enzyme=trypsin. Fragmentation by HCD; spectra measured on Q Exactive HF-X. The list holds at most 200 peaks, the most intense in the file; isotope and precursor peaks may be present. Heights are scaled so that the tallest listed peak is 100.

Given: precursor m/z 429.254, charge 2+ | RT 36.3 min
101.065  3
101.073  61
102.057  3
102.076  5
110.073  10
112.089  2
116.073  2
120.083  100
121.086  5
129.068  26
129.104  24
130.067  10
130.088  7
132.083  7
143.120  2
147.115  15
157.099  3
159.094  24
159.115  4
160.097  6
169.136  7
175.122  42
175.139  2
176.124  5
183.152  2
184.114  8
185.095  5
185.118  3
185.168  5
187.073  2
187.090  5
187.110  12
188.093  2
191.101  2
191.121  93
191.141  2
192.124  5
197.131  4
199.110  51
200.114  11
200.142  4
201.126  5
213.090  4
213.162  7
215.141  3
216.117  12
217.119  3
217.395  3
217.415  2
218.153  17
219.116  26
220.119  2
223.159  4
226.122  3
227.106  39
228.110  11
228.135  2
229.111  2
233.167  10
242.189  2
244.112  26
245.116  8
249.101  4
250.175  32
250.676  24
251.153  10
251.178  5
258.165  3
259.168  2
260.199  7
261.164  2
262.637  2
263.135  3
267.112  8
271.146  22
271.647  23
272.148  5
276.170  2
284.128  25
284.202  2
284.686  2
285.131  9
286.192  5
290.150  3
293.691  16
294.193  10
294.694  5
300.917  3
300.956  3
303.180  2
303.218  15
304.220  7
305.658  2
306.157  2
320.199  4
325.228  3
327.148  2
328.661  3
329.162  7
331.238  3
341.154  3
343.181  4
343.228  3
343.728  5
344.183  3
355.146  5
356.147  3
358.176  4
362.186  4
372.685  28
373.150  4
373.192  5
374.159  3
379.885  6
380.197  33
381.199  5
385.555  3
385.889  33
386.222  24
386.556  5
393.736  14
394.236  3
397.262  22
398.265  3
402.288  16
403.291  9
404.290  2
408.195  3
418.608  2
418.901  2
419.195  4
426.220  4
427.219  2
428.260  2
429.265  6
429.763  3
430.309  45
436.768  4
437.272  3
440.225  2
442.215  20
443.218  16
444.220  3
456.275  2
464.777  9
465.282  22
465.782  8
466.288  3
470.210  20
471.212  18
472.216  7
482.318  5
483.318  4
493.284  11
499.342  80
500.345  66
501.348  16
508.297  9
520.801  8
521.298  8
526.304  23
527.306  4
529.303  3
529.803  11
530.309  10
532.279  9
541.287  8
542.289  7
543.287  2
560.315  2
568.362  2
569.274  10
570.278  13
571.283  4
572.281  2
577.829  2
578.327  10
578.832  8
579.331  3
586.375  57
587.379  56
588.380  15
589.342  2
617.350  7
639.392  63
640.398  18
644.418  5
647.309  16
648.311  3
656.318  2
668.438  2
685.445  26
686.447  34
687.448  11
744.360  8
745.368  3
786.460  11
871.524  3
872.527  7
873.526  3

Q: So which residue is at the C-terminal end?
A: It is lysine (K).

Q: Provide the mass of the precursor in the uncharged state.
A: 856.493 Da, found by subtracting 1.00728 from the m/z and multiplying the difference by 2.

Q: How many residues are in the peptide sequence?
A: Residues: 7.

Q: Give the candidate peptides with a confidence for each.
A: AFLEHLK
Posterior probability: 99%

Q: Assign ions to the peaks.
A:
m/z 147.115: y1 +K
m/z 260.199: y2 +L
m/z 397.262: y3 +H
m/z 526.304: y4 +E
m/z 639.392: y5 +L
m/z 320.199: y5++
m/z 786.460: y6 +F
m/z 393.736: y6++
m/z 219.116: b2 +AF
m/z 129.104: y1-H2O
m/z 130.088: y1-NH3
m/z 242.189: y2-H2O
m/z 508.297: y4-H2O
m/z 191.121: a2
m/z 362.186: int. LEH-H2O
m/z 380.197: int. LEH
m/z 493.284: int. LEHL
m/z 102.057: imm E
m/z 110.073: imm H
m/z 120.083: imm F
m/z 121.086: imm F M+1
m/z 192.124: a2 M+1
m/z 220.119: b2 M+1
m/z 381.199: int. LEH M+1
m/z 394.236: y6++ M+1
m/z 398.265: y3 M+1
m/z 527.306: y4 M+1
m/z 640.398: y5 M+1
Probable second peptide in the scan: GAPEGWVSPVKR (3+, m/z 428.24): b2 129.068, y1 175.122, b3 226.122, y2 303.218, y3 402.288, y4 499.342, y5 586.375, y6 685.445, y7 871.524